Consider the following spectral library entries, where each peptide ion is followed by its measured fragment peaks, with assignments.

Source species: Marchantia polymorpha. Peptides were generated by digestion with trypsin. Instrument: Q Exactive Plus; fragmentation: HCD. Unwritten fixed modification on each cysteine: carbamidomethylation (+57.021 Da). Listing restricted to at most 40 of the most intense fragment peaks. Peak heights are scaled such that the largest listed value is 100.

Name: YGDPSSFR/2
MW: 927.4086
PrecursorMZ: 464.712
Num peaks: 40
119.049 4
120.081 7 imm. F
129.102 9
130.086 4
136.075 100 imm. Y
143.118 10
147.044 4
147.112 7
148.075 3
152.070 3
171.113 3
173.128 7
175.118 12 y(1)
182.128 3
183.112 6
185.092 3 internal PS
193.097 7 a(2)
199.180 3
200.139 2
201.123 10
207.113 2
221.091 15 b(2)
229.116 2
260.196 5
264.133 4
297.155 19 y(5)^2
336.118 12 b(3)
361.026 3
409.217 4 y(3)
496.250 13 y(4)
557.258 4
575.293 3 y(5)-H2O
576.277 3 y(5)-NH3
593.303 78 y(5)
649.327 3
650.332 4
703.339 3
708.329 7 y(6)
757.333 3
765.351 17 y(7)
Chance of being right: 0.99

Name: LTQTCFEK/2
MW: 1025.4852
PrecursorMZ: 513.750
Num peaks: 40
101.071 21 imm. Q
104.053 24
119.081 10
125.107 11
129.102 26 y(1)-H2O
130.086 14 y(1)-NH3
136.076 38
142.123 41
147.113 29 y(1)
152.107 18
169.133 14
175.119 11
187.144 100 a(2)
197.128 15 b(2)-H2O
215.139 47 b(2)
230.113 16 internal TQ
237.123 12
258.145 9 y(2)-H2O
276.156 10 y(2)
310.176 11
373.119 9
397.679 23 y(6)-H2O^2
423.223 21 y(3)
448.201 8 y(7)-H2O^2
464.230 8
504.741 11 precursor-H2O^2
579.254 16
583.252 26 y(4)
586.297 11
650.291 18
684.301 68 y(5)
709.341 9
749.375 18
794.347 19 y(6)-H2O
795.334 50 y(6)-NH3
812.360 73 y(6)
850.399 10
895.409 32
913.408 62 y(7)
923.393 13
Chance of being right: 0.99

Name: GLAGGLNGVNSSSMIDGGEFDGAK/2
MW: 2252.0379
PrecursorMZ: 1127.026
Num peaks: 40
143.117 12 a(2)
147.112 15 y(1)
171.113 13 b(2)
271.175 11 a(4)
275.171 40 y(3)
299.170 10 b(4)
328.196 15 a(5)
356.192 25 b(5)
367.234 10
390.197 23 y(4)
424.259 9
441.282 33 a(6)
453.197 12
469.274 17 b(6)
537.264 32 y(5)
538.300 12
566.291 17 b(7)-NH3
583.316 10 b(7)
623.313 19 b(8)-NH3
666.308 11 y(6)
694.391 13
721.400 16 b(9)-H2O
722.385 17 b(9)-NH3
723.327 14 y(7)
739.410 11 b(9)
780.349 82 y(8)
895.375 80 y(9)
940.959 12
941.463 31
1008.460 41 y(10)
1118.013 10 precursor-H2O^2
1139.500 25 y(11)
1226.531 37 y(12)
1313.566 42 y(13)
1400.596 47 y(14)
1497.620 14 y(15)-NH3
1514.638 100 y(15)
1613.706 15 y(16)
1670.731 42 y(17)
1784.773 35 y(18)
Chance of being right: 0.99